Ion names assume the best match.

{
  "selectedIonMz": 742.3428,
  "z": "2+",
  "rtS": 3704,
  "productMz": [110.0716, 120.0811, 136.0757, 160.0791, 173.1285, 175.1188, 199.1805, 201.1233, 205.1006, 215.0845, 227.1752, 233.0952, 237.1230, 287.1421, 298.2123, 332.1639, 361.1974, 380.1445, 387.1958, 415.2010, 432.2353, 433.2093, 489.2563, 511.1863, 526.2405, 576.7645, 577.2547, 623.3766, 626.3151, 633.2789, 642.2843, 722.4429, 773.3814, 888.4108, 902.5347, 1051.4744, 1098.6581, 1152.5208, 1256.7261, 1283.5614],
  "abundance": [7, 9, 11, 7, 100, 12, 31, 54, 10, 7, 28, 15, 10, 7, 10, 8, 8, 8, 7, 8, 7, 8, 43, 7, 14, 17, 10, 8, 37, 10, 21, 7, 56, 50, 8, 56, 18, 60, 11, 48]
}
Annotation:
110.07,Imm-H
120.08,Imm-F
136.08,Imm-Y
173.13,a2
175.12,y1
201.12,b2
205.10,int(MT-CO)
215.08,int(MT-H2O)
233.10,int(MT)
332.16,b3
361.20,y2
380.14,int(TYD)
387.20,y6^2
415.20,b4-H2O
432.24,y3
433.21,b4
489.26,y4
511.19,int(MTYD)
526.24,y8^2
576.76,y9^2
626.32,y5
633.28,y10-H2O^2
642.28,y10^2
773.38,y6
888.41,y7
1051.47,y8
1152.52,y9
1283.56,y10
Candidate: SIMTYDFHGAWR (near certain, 99%)
PTMs: none | Formula: C68H94N18O18S | Theoretical neutral mass: 1482.6714 Da | Intensity explained: 82% | Backbone bonds with an ion: 10 of 11 | Protein match: Chitinase-3-like protein 1 (CHI3L1, P36222) | Position in protein: 202-213 | Species: Homo sapiens | Precursor neutral mass: 1482.671 Da

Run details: This sample is of Homo sapiens origin. Frag. method: HCD.